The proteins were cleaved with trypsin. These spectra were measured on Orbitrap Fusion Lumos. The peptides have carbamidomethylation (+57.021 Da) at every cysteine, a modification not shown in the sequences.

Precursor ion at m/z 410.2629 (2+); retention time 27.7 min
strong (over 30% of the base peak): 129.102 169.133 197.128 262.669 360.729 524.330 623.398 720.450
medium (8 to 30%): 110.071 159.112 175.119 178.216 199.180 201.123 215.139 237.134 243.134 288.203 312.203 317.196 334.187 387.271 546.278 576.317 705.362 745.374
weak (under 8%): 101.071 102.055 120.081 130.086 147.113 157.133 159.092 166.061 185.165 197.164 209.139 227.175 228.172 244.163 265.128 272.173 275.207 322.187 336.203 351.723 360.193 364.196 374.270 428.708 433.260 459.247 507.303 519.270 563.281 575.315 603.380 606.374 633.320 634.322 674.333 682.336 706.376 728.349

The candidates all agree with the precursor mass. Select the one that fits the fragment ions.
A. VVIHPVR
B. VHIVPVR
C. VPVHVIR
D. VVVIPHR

Select C (VPVHVIR). b and y ions matched in the spectrum: 3 for A, 4 for B, 11 for C and 3 for D.

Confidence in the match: 0.99
Annotation:
110.07  H immonium
169.13  a2
175.12  y1
197.13  b2
209.14  VH-CO internal
237.13  VH internal
262.67  y4++
288.20  y2
312.20  y5++
334.19  PVH internal
336.20  VHV internal
360.73  y6++
387.27  y3
433.26  b4
507.30  y4-NH3
524.33  y4
606.37  y5-NH3
623.40  y5
720.45  y6